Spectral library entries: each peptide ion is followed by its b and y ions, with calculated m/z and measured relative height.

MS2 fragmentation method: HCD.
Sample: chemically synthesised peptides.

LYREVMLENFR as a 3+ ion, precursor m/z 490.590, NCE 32
175.119 18 y1
277.155 1 b2
281.653 4 b4²⁺
322.187 12 y2
331.187 3 b5²⁺
339.682 3 y5²⁺
396.707 1 b6²⁺
433.256 6 b3
436.230 52 y3
562.298 24 b4
565.273 100 y4
597.308 15 y9²⁺
661.367 61 b5
678.357 82 y5
678.840 40 y10²⁺
792.407 55 b6
809.397 16 y6
905.491 7 b7
1034.534 1 b8
1037.508 1 y8

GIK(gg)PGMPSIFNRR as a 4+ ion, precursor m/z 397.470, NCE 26
171.113 3 b2
175.119 2 y1
207.129 2 b3²⁺
297.172 18 y7³⁺
353.211 2 y5²⁺
392.210 10 y10³⁺
396.727 16 y6²⁺
413.251 4 b3
445.254 100 y7²⁺
472.922 6 y11³⁺
510.774 3 y8²⁺
539.285 9 y9²⁺
567.325 9 b5
587.811 26 y10²⁺
592.331 1 y4
698.365 3 b6

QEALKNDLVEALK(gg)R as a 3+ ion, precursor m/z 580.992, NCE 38
175.119 27 y1
258.108 8 b2
329.146 6 b3
417.257 20 y2
442.230 6 b4
530.341 30 y3
570.325 4 b5
586.325 9 y9²⁺
601.378 63 y4
730.421 100 y5
799.394 5 b7
829.489 38 y6
912.479 4 b8
942.573 6 y7
1057.600 3 y8
1171.643 6 y9

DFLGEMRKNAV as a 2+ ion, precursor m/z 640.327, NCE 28
118.086 2 y1
189.123 3 y2
263.103 90 b2
303.166 4 y3
359.705 2 y6²⁺
376.187 15 b3
424.226 4 y7²⁺
431.261 4 y4
433.208 8 b4
452.737 33 y8²⁺
489.247 2 b8²⁺
509.279 87 y9²⁺
546.269 23 b9²⁺
562.251 4 b5
581.787 32 b10²⁺
582.813 53 y10²⁺
587.362 8 y5
718.403 24 y6
847.445 13 y7
849.392 4 b7
904.467 100 y8
977.487 10 b8
1017.551 32 y9
1091.530 1 b9

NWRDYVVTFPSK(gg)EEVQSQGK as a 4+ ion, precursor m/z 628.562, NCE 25
147.113 2 y1
204.134 3 y2
229.119 1 b3²⁺
368.164 2 b5²⁺
417.698 5 b6²⁺
419.225 5 y4
444.225 5 y11³⁺
467.233 3 b7²⁺
493.248 3 y12³⁺
517.756 6 b8²⁺
547.283 8 y5
573.791 3 y9²⁺
591.291 2 b9²⁺
617.307 4 y10²⁺
646.352 3 y6
665.833 100 y11²⁺
698.341 3 b16³⁺
735.321 10 b5
739.368 22 y12²⁺
770.038 3 b18³⁺
775.394 3 y7
789.892 20 y13²⁺
834.389 24 b6
839.426 10 y14²⁺
904.437 3 y8
933.458 10 b7
1034.505 7 b8
1181.574 4 b9

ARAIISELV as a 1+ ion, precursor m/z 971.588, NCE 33
228.146 23 b2
299.183 16 b3
412.267 19 b4
525.351 16 b5
741.425 100 b7
854.509 37 b8

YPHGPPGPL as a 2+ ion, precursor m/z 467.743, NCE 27
132.102 7 y1
229.155 65 y2
261.123 2 b2
286.176 9 y3
353.669 7 b7²⁺
383.229 7 y4
386.211 2 y8²⁺
398.182 7 b3
402.195 31 b8²⁺
455.204 7 b4
480.282 6 y5
537.303 4 y6
552.257 9 b5
649.309 8 b6
674.362 3 y7
706.331 100 b7
771.415 4 y8